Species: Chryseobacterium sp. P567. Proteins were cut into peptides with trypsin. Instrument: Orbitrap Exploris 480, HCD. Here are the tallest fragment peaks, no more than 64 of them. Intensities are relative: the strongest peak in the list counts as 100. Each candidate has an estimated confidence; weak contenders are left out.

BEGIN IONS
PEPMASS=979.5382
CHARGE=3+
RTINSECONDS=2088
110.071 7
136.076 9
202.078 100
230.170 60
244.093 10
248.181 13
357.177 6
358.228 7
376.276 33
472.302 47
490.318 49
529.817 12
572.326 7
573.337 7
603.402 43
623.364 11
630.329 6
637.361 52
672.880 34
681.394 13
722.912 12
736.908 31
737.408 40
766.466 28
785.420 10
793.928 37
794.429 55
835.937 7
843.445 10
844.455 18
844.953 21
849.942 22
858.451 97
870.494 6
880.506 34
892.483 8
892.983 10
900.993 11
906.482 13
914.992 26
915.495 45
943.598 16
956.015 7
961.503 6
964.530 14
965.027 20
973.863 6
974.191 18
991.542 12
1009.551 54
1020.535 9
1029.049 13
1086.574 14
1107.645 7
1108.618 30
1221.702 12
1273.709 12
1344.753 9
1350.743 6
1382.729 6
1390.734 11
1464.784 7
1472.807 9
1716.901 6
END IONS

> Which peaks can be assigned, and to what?
- 376.28: y1 +K[+229.1629]
- 490.32: y2 +N
- 603.40: y3 +L
- 766.47: y4 +Y
- 880.51: y5 +N
- 1009.55: y6 +Q[+0.9840]
- 1108.62: y7 +V
- 1221.70: y8 +L
- 1350.74: y9 +E
- 1464.78: y10 +N
- 358.23: b1 +[+229.1629]-Q
- 943.60: b4 +K[+229.1629]LD
- 472.30: b4²⁺
- 1273.71: b7 +NSE
- 637.36: b7²⁺
- 1344.75: b8 +A
- 672.88: b8²⁺
- 1472.81: b9 +Q
- 736.91: b9²⁺
- 793.93: b10²⁺ +N
- 858.45: b11²⁺ +E
- 914.99: b12²⁺ +L
- 964.53: b13²⁺ +V
- 1029.05: b14²⁺ +Q[+0.9840]
- 785.42: b10-NH3²⁺
- 849.94: b11-NH3²⁺
- 906.48: b12-NH3²⁺
- 956.02: b13-NH3²⁺
- 1020.54: b14-NH3²⁺
- 973.86: prec-NH3³⁺
- 244.09: int. NE
- 357.18: int. NEL
- 136.08: Imm-Y
- 230.17: cleaved tag
- 737.41: b9²⁺+i
- 794.43: b10²⁺+i
- 915.50: b12²⁺+i
- 965.03: b13²⁺+i
- 974.19: prec-NH3³⁺+i

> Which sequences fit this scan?
1. [+229.1629]-QK[+229.1629]LDNSEAQNELVQ[+0.9840]NYLNK[+229.1629], very strong, 99%